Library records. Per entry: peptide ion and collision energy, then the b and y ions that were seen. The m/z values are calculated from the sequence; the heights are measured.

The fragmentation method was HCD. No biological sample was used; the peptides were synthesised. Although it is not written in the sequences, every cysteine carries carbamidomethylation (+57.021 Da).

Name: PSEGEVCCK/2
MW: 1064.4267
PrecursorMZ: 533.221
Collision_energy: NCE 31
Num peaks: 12
147.1128 14 y1
185.0921 36 b2
307.1435 18 y2
314.1347 12 b3
371.1561 9 b4
467.1741 26 y3
566.2425 15 y4
599.2672 10 b6
695.2851 7 y5
752.3066 41 y6
881.3492 57 y7
968.3812 100 y8

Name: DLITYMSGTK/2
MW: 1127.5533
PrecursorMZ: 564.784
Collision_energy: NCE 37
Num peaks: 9
147.1128 19 y1
229.1183 66 b2
248.1605 12 y2
305.1819 20 y3
392.2140 53 y4
523.2545 35 y5
686.3178 34 y6
787.3655 100 y7
900.4495 38 y8

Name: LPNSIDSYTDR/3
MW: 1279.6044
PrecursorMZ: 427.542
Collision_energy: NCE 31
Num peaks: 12
175.1190 100 y1
211.1441 18 b2
290.1459 28 y2
325.1870 11 b3
391.1936 65 y3
412.2191 72 b4
435.2036 3 y7^2
525.3031 8 b5
554.2569 27 y4
640.3301 26 b6
641.2889 20 y5
756.3159 9 y6

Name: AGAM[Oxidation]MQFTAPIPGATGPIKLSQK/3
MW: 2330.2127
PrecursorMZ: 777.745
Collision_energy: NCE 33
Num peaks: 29
129.0659 3 b2
147.1128 12 y1
200.1030 14 b3
275.1714 2 y2
347.1384 18 b4
362.2034 7 y3
407.2633 2 y7^2
435.7740 5 y8^2
475.2875 5 y4
478.1789 7 b5
521.8164 3 y10^2
550.3271 8 y11^2
598.8535 100 y12^2
603.3824 8 y5
606.2374 9 b6
655.3956 3 y13^2
703.9219 12 y14^2
739.4405 7 y15^2
753.3058 3 b7
789.9643 4 y16^2
813.5193 10 y7
854.3535 5 b8
863.4985 5 y17^2
870.5407 15 y8
925.3906 19 b9
971.5884 11 y9
1099.6470 9 y11
1196.6997 68 y12
1406.8365 7 y14

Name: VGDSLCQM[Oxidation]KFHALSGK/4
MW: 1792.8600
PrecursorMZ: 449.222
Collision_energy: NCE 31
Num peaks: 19
147.1128 100 y1
157.0972 38 b2
204.1343 24 y2
291.1663 52 y3
306.6768 7 y6^2
404.2504 26 y4
441.5497 12 y11^3
444.2585 14 y8^2
475.2875 41 y5
479.2443 17 y12^3
517.7762 16 y9^2
546.5974 12 y14^3
565.6045 21 y15^3
581.8055 30 y10^2
612.3464 23 y6
661.8209 77 y11^2
718.3629 30 y12^2
759.4148 20 y7
761.8789 27 y13^2

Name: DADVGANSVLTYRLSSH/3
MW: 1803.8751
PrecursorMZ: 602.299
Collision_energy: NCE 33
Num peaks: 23
156.0768 100 y1
187.0713 35 b2
243.1088 22 y2
302.0983 70 b3
330.1408 10 y3
401.1667 3 b4
432.2221 2 y7^2
443.2249 3 y4
458.1881 2 b5
488.7642 4 y8^2
538.2984 5 y9^2
581.8144 7 y10^2
599.3260 4 y5
638.8359 10 y11^2
674.3544 6 y12^2
702.8651 30 y13^2
752.3994 7 y14^2
762.3893 7 y6
809.9128 5 y15^2
863.4370 16 y7
976.5211 27 y8
1075.5895 7 y9
1162.6215 5 y10

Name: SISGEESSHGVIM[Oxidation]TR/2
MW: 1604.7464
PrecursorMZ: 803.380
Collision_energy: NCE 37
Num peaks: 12
175.1190 74 y1
201.1234 96 b2
276.1666 21 y2
415.2211 21 y7^2
536.2861 24 y4
635.3545 13 y5
692.3760 100 y6
703.3224 48 y13^2
829.4349 22 y7
916.4669 17 y8
971.4065 21 b10
1003.4990 42 y9

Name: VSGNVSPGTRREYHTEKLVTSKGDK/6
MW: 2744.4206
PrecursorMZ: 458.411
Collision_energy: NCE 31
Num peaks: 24
147.1128 24 y1
187.1077 27 b2
244.1292 2 b3
262.1397 6 y2
267.6477 5 y5^2
318.1716 15 y6^2
319.1612 35 y3
358.1721 10 b4
367.7058 21 y7^2
402.5627 5 y11^3
424.2478 16 y8^2
447.2562 13 y4
457.2405 5 b5
488.2953 8 y9^2
534.2882 40 y5
552.8166 4 y10^2
597.6514 6 y15^3
620.8233 4 b12^2
635.3359 100 y6
671.3484 4 b18^3
734.4043 54 y7
734.7257 7 y19^3
763.7364 13 y20^3
847.4883 16 y8

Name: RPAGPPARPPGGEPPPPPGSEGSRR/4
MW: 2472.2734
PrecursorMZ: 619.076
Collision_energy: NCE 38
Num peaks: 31
175.1190 4 y1
238.1404 2 y4^2
240.1399 1 b5^2
382.2197 5 b4
402.2354 3 b8^2
414.2230 3 b13^3
423.2148 1 y8^2
446.5739 3 b14^3
471.7412 4 y9^2
475.2736 1 y4
479.2725 1 b5
520.2676 5 y10^2
527.7989 1 b11^2
556.3096 7 b12^2
557.6130 2 y17^3
568.7940 3 y11^2
604.3162 2 y5
617.3204 6 y12^2
620.8309 100 b13^2
647.3624 1 b7
669.3573 15 b14^2
717.8837 2 b15^2
738.8631 1 y15^2
748.3696 1 y7
766.4100 1 b16^2
773.0647 5 y24^3
787.3895 3 y16^2
835.9159 3 y17^2
845.4224 10 y8
942.4752 8 y9
1039.5280 3 y10

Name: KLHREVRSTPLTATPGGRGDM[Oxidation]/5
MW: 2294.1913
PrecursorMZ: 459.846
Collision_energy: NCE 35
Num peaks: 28
127.0866 5 b3^3
166.0532 13 y1
242.1863 1 b2
268.1768 1 b4^2
281.0802 1 y2
304.6265 1 y6^2
332.6981 1 b5^2
338.1017 1 y3
353.1529 100 y7^2
369.8842 9 b9^3
379.2452 1 b3
402.2352 11 b10^3
403.6767 2 y8^2
439.9298 8 b11^3
460.2829 4 b7^2
473.6124 9 b12^3
497.2914 2 b13^3
503.7989 1 b8^2
530.9740 1 b14^3
551.2242 7 y5
554.3227 10 b9^2
602.8491 1 b10^2
608.2457 34 y6
659.3911 32 b11^2
664.3889 1 b5
705.2985 29 y7
709.9150 23 b12^2
745.4335 16 b13^2